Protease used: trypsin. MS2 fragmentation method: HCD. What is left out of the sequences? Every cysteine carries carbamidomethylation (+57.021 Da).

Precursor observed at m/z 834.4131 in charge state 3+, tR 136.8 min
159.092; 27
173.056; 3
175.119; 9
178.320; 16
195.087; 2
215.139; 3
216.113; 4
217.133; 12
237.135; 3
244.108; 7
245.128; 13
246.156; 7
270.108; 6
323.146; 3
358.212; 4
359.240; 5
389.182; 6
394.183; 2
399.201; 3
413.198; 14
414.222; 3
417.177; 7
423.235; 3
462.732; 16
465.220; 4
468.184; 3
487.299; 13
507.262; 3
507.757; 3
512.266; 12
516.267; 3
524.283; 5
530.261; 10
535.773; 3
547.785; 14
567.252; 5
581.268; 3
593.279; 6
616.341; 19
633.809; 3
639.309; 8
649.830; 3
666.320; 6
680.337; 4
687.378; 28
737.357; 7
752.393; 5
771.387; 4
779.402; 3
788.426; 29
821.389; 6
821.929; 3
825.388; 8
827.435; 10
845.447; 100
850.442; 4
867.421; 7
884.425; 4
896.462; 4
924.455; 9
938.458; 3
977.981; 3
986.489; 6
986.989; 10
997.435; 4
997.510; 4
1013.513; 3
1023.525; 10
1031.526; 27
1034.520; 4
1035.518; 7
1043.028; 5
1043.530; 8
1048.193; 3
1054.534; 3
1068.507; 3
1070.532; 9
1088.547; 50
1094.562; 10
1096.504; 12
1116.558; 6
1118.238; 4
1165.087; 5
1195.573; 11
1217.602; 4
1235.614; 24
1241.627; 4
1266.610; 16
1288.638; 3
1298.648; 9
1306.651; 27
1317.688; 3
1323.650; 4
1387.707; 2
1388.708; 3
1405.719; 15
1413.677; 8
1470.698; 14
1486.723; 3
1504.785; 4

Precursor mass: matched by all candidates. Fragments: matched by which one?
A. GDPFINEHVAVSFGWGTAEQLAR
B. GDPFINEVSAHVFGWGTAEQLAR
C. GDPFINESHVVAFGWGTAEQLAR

C, namely GDPFINESHVVAFGWGTAEQLAR.

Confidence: very strong
Annotated peaks: imm(W) (159.09) | b2 (173.06) | y1 (175.12) | internal GW-CO (216.11) | internal PF-CO (217.13) | internal HV (237.14) | internal GW (244.11) | internal PF (245.13) | y2 (246.16) | b3 (270.11) | internal PFI (358.21) | y3 (359.24) | a4 (389.18) | y8-H2O^2 (414.22) | b4 (417.18) | internal SHVV (423.24) | internal NESH (468.18) | y4 (487.30) | y9-H2O^2 (507.26) | y9-NH3^2 (507.76) | y9^2 (516.27) | b5 (530.26) | y10-H2O^2 (535.77) | y5 (616.34) | b12^2 (633.81) | y6 (687.38) | y7 (788.43) | y8-H2O (827.44) | y8 (845.45) | y18-NH3^2 (977.98) | y18^2 (986.49) | y18^2 iso1 (986.99) | b9 (997.44) | y9-H2O (1013.51) | y9 (1031.53) | y19-NH3^2 (1034.52) | y19^2 (1043.03) | y19^2 iso1 (1043.53) | a10 (1068.51) | y10-H2O (1070.53) | y10 (1088.55) | b10 (1096.50) | y20^2 (1116.56) | y21^2 (1165.09) | b11 (1195.57) | y11-H2O (1217.60) | y11 (1235.61) | b12 (1266.61) | y12-H2O (1288.64) | y12 (1306.65) | y13-H2O (1387.71) | y13-H2O iso1 (1388.71) | y13 (1405.72) | b13 (1413.68) | b14 (1470.70) | y14 (1504.79)